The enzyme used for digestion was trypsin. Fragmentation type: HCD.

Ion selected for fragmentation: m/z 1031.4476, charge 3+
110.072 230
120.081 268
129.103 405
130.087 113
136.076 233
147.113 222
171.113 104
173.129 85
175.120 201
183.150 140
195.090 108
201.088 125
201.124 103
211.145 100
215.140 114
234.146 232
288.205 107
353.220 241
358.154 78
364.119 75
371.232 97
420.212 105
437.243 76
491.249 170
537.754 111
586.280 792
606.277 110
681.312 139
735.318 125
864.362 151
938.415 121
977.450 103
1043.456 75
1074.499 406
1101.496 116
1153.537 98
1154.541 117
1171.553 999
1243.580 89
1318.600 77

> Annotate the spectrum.
1171.553 is y11, 586.280 is y11^2, 1074.499 is y10, 129.103 is y1-H2O, 353.220 is b4-H2O, 234.146 is y2, 147.113 is y1, 491.249 is y5, 864.362 is y8, 183.150 is int. PL-CO, 681.312 is int. PPLEED, 735.318 is y7, 201.088 is int. EA, 1154.541 is y11-H2O M+1, 1101.496 is b10, 130.087 is y1-NH3, 537.754 is y10^2, 606.277 is y6, 420.212 is y4, 171.113 is b2, 977.450 is y9, 201.124 is int. LS, 211.145 is int. PL, 1153.537 is y11-H2O, 371.232 is b4, 1243.580 is b12, 173.129 is int. LS-CO, 1318.600 is y12, 437.243 is int. PPLE, 364.119 is int. TDM[Oxidation]

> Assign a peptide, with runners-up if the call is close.
- LGLSIDEDEEAAEADTDM[Oxidation]PPLEEDAGESK: 0.99

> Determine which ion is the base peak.
The annotation at m/z 1171.553 is y11, which stands for the last 11 residues (PPLEEDAGESK), charge 1+.

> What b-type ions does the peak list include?
b2, b4, b10 and b12.

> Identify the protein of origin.
Heat shock protein 90 (LOC100125696, F4Y594), residues 667 to 695; it is shared, with other genes numbering 5.